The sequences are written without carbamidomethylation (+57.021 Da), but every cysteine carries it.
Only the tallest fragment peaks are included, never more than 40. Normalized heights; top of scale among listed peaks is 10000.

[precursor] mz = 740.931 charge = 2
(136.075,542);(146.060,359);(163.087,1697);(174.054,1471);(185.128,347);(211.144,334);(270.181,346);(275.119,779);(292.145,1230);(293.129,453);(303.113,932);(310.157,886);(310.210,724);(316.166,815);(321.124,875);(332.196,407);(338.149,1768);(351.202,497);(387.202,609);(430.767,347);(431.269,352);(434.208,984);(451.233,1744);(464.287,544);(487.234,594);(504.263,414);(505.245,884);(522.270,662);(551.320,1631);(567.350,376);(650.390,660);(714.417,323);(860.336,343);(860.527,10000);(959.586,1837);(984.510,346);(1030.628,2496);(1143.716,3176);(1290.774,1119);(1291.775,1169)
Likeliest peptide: W(kyn)FLAVPLVSLGFK [90%]
Elemental formula: C75H113N15O16
Calculated monoisotopic mass: 1479.8490 Da
Explained intensity: 74%
Bond coverage: 9 of 12
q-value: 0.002
Protein's organism: Mus musculus
Annotated peaks: a1 = 163.087 | int. LA = 185.128 | int. PL = 211.144 | a2 = 310.157 | int. VPL = 310.210 | int. FLA = 332.196 | b2 = 338.149 | y3 = 351.202 | y8^2+ = 430.767 | y8^2+ isotope = 431.269 | b3 = 451.233 | y4 = 464.287 | b4-H2O = 504.263 | b4 = 522.270 | y5 = 551.320 | int. PLVSLG = 567.350 | y6 = 650.390 | y8 = 860.527 | y9 = 959.586 | y10 = 1030.628 | y11 = 1143.716 | y12 = 1290.774 | y12 isotope = 1291.775

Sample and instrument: Biological source: Mus musculus. Sample conditions: material: tibialis anterior muscle (pooled); extract: diGly (K-ε-GG) ubiquitin remnant peptide enrichment. Proteins were proteolysed with trypsin. Instrument: Orbitrap Fusion Lumos; fragmentation: HCD.